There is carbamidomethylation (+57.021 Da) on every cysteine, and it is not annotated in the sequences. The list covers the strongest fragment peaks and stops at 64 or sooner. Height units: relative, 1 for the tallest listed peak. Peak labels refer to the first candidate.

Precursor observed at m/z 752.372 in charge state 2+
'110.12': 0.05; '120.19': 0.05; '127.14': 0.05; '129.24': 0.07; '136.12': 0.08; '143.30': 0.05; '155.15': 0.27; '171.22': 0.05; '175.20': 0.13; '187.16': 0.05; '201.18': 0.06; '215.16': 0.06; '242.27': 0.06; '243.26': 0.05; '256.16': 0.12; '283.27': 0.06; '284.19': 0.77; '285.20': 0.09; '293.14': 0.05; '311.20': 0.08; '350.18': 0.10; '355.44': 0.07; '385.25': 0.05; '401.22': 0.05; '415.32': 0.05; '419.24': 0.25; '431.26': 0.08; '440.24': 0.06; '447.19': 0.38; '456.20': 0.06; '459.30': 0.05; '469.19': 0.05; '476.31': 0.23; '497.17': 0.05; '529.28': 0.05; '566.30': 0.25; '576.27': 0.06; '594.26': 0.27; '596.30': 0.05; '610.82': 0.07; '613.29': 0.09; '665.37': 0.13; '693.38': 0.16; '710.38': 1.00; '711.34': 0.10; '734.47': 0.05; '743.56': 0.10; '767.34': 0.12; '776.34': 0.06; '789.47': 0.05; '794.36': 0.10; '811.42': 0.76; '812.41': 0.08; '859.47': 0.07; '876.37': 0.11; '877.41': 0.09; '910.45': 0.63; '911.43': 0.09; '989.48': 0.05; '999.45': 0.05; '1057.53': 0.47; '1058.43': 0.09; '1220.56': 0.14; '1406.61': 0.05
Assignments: {"imm. H": 110.12, "imm. F": 120.19, "a2": 127.14, "imm. Y": 136.12, "b2": 155.15, "y1": 175.20, "a3": 256.16, "b3": 284.19, "y3-H2O": 401.22, "y3": 419.24, "b4": 447.19, "y4-NH3": 459.30, "y4": 476.31, "y9^2": 529.28, "a5": 566.30, "b5-H2O": 576.27, "b5": 594.26, "y5-NH3": 596.30, "y10^2": 610.82, "y5": 613.29, "a6 or b12^2": 665.37, "b6": 693.38, "y6": 710.38, "y6+i": 711.34, "parent-H2O^2": 743.56, "b7-H2O": 776.34, "b7": 794.36, "y7": 811.42, "y7+i": 812.41, "y8": 910.45, "y8+i": 911.43, "y9": 1057.53, "y9+i": 1058.43, "y10": 1220.56, "y12": 1406.61}
First choice: PGEYFVTPHGPFR
Posterior probability: 99%
Modified residues: none
Theoretical neutral mass: 1502.7306 Da
Matched intensity: 79%
Bond coverage: 11 of 12
Protein match: Uncharacterized protein (SPN3US_0224, G5DEW7)
Precursor neutral mass: 1502.729 Da
Residues the ladder does not order: P11-F12

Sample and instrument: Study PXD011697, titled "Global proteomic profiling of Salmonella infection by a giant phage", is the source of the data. Material from Salmonella phage SPN3US was analysed. Peptides were produced with trypsin as the protease. Spectra from Orbitrap Fusion Lumos. Fragments were measured at unit resolution, so match them within 0.5 m/z.